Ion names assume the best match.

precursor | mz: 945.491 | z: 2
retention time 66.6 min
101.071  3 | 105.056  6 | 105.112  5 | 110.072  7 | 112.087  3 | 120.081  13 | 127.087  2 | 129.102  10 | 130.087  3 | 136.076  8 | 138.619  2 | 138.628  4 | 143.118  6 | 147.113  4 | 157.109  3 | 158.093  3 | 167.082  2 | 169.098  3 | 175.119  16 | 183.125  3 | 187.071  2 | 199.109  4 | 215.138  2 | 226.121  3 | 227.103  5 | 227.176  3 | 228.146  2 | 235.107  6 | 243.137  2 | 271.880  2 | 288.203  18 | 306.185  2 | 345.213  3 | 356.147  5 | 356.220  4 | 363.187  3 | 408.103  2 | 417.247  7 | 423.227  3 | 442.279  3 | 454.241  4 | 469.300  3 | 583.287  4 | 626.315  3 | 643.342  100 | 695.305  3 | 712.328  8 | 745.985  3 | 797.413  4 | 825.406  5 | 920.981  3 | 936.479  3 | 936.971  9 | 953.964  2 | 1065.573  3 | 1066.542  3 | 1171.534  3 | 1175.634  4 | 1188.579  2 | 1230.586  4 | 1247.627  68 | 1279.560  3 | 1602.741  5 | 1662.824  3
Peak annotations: {"imm. R-NH3": 112.087, "y1-H2O": 157.109, "y1-NH3": 158.093, "internal-AP": 169.098, "y1": 175.119, "internal-PE-CO": 199.109, "internal-PE": 227.103, "b2": 228.146, "y2": 288.203, "internal-PEE": 356.147, "y3": 417.247, "internal-PPLD": 423.227, "b4": 454.241, "b5": 583.287, "y5-NH3": 626.315, "y5": 643.342, "b6-NH3": 695.305, "b6": 712.328, "a7": 797.413, "b7": 825.406, "precursor-H2O²⁺": 936.479, "precursor-NH3²⁺": 936.971, "b11-NH3": 1230.586, "b11": 1247.627, "y14": 1662.824}
Suggested sequence: RAPEEELPPLDPEEIR
Posterior probability: 99%
Formula: C82H132N22O29
Calculated monoisotopic mass: 1888.9531 Da
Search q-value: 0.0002
Protein match: Ribonucleoprotein PTB-binding 1 (RAVER1, Q8IY67)
Precursor neutral mass: 1888.967 Da

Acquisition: The study's record names Escherichia coli and Homo sapiens. Recorded for this sample: strain: HEK-293; material: cells; method: Q Exactive, data-dependent HCD, unlabeled. The protease here was trypsin. Fragmentation method: HCD.